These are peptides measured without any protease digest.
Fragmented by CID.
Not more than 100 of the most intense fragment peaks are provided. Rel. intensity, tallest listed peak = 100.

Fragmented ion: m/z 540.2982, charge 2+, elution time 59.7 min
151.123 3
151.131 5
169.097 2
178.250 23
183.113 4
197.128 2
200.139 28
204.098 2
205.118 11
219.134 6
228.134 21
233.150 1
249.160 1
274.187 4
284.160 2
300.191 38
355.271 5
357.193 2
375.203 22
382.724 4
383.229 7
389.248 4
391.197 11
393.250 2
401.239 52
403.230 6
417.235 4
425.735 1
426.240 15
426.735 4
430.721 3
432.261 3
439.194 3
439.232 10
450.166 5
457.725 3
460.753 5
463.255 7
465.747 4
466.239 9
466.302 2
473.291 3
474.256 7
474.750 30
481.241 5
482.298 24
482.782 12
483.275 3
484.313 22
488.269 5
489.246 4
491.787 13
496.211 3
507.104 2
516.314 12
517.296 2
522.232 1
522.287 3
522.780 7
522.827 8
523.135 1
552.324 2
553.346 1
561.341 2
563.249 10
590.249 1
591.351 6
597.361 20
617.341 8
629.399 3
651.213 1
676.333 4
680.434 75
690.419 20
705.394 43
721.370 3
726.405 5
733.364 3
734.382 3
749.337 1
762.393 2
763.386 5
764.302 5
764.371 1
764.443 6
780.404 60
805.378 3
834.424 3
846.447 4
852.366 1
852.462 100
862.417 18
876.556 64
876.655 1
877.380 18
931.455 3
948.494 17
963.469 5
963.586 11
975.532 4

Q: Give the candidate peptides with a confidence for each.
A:
- NLFNKYPAL, very high, 99%

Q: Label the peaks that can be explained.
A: y3 300.19, y4 463.26, y5 591.35, y6 705.39, y7 852.46, y7^2 426.74, y8^2 483.28, b2 228.13, b3 375.20, b4 489.25, b5 617.34, b6 780.40, b7^2 439.23, b8 948.49, b8^2 474.75, b3-H2O 357.19, b6-H2O 762.39, b7-NH3^2 430.72, b8-H2O^2 465.75, b8-NH3^2 466.24, a2 200.14, int(PA) 169.10
Looks chimeric with: KLLEPVPVSV, 2+, precursor 540.84. Ions: y2 205.12, b3 355.27, y4 401.24, b4 484.31, y6 597.36, b6 680.43, y7 726.41, b8 876.56, b9 963.59